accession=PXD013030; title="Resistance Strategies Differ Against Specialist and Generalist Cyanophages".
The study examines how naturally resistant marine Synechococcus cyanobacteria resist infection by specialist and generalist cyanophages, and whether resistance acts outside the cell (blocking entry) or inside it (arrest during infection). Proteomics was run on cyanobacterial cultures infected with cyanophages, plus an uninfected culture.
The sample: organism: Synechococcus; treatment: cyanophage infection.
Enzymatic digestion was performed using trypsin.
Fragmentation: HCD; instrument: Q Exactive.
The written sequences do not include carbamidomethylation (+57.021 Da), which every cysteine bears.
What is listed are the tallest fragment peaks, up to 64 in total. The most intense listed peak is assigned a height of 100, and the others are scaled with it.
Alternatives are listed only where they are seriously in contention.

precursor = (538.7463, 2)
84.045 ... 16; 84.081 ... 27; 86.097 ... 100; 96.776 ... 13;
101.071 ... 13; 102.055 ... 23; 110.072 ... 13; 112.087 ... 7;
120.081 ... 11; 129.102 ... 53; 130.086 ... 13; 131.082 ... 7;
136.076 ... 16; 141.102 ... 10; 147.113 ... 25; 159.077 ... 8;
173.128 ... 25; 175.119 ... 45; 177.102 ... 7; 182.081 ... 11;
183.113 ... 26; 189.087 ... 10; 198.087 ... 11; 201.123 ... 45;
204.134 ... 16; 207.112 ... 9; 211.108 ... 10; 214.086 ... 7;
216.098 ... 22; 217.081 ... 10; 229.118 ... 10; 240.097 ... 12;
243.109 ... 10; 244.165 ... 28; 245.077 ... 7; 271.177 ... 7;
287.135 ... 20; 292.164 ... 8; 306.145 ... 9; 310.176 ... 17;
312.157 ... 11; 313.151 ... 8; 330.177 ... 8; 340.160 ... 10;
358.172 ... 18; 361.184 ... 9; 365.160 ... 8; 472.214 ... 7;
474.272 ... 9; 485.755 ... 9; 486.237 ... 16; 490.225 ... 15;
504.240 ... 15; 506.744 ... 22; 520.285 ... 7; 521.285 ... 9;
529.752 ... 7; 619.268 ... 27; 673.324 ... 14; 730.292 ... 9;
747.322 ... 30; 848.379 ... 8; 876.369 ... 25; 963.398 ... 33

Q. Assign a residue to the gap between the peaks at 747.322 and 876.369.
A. They sit 129.047 apart, and that matches glutamate (E) (residue mass 129.043).

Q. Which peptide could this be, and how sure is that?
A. LSEQET[+27.9949]GER (probable, 90%)

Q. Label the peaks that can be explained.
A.
immonium E-H2O 84.045
immonium L/I 86.097
immonium Q 101.071
immonium E 102.055
immonium R-NH3 112.087
a2 173.128
y1 175.119
b2-H2O 183.113
internal SE-CO 189.087
b2 201.123
internal SE 217.081
y2-NH3 287.135
b3-H2O 312.157
y3 361.184
y6-H2O 2+ 365.160
y4-H2O 472.214
y4 490.225
y5 619.268
y6 747.322
y7 876.369
y8 963.398

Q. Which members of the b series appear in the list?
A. b2.

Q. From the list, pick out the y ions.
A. y1, y3, y4, y5, y6, y7 and y8.

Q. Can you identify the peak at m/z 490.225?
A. Identity of m/z 490.225: y4 - the last 4 residues (TGER), charge 1+.

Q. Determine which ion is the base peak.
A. m/z 86.097 is assigned as immonium L/I, that is, the immonium ion of leucine or isoleucine.